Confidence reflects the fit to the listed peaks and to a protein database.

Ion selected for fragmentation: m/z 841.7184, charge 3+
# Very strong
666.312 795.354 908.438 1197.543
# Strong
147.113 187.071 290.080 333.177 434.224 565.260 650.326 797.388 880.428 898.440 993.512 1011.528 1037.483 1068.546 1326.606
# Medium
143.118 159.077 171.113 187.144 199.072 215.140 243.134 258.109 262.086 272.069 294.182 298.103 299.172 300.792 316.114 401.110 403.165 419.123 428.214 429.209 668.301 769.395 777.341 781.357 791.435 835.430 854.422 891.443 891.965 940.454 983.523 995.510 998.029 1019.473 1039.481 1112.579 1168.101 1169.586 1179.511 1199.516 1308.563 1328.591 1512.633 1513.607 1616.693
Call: VIH(cam)NEFTLGEEC(cam)ELETMTGEK (0.55); or (cam)-VIHNEFTLGEEC(cam)ELETMTGEK (0.10); or VIHNE(cam)FTLGEEC(cam)ELETMTGEK (0.05)
Matched peaks, assuming the first:
- 143.118: int(LG-CO)
- 147.113: y(1)+
- 159.077: int(TG)
- 171.113: int(LG)
- 187.071: int(GE)
- 187.144: int(TL-CO)
- 215.140: int(TL)
- 243.134: int(EL)
- 262.086: int(EC(cam)-CO)
- 272.069: int(EC(cam)-H2O)
- 290.080: int(EC(cam))
- 298.103: int(GEE-H2O)
- 316.114: int(GEE)
- 333.177: y(3)+
- 401.110: int(EEC(cam)-H2O)
- 403.165: int(C(cam)EL)
- 419.123: int(EEC(cam))
- 434.224: y(4)+
- 565.260: y(5)+
- 650.326: b(5)+
- 666.312: y(6)+
- 769.395: a(6)+
- 777.341: y(7)-H2O+
- 795.354: y(7)+
- 797.388: b(6)+
- 880.428: b(7)-H2O+
- 898.440: b(7)+
- 908.438: y(8)+
- 993.512: b(8)-H2O+
- 1011.528: b(8)+
- 1019.473: y(9)-H2O+
- 1037.483: y(9)+
- 1068.546: b(9)+
- 1179.511: y(10)-H2O+
- 1512.633: y(13)+

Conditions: Organism(s): Rattus norvegicus. Experimental condition: strain: Sprague-Dawley; material: liver; treatment: disulfiram; dose: 100 mg/kg body weight; medium: standard diet; time: 12 weeks. The enzyme used for digestion was trypsin. Acquired on Q Exactive with HCD.